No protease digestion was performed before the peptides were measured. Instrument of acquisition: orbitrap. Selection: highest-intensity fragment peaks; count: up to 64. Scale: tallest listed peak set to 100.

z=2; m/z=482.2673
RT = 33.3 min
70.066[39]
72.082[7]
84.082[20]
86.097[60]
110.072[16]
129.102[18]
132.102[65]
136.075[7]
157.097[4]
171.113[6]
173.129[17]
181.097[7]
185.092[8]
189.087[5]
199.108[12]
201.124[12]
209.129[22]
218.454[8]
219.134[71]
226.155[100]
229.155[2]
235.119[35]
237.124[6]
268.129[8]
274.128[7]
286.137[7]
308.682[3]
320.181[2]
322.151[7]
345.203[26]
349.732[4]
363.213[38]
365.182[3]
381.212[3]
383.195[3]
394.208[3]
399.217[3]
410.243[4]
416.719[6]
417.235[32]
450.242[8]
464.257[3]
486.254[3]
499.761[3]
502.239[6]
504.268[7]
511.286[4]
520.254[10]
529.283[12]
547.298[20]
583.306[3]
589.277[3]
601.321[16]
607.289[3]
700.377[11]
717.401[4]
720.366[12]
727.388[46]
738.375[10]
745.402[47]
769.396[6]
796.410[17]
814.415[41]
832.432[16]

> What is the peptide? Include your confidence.
1. KPHPSPTSL (prob. 98%)

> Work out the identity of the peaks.
132.10 = y1; 219.13 = y2; 320.18 = y3; 417.24 = y4; 504.27 = y5; 601.32 = y6; 738.38 = y7; 226.16 = b2; 363.21 = b3; 547.30 = b5; 745.40 = b7; 832.43 = b8; 416.72 = b8^2; 201.12 = y2-H2O; 486.25 = y5-H2O; 583.31 = y6-H2O; 720.37 = y7-H2O; 209.13 = b2-NH3; 345.20 = b3-H2O; 529.28 = b5-H2O; 727.39 = b7-H2O; 814.42 = b8-H2O; 717.40 = a7; 157.10 = int PS-CO; 171.11 = int PT-CO; 181.10 = int PT-H2O; 185.09 = int PS; 189.09 = int TS; 199.11 = int PT; 235.12 = int PH; 322.15 = int HPS; 383.20 = int PSPT; 70.07 = imm. P; 84.08 = imm. K-NH3; 86.10 = imm. L/I; 110.07 = imm. H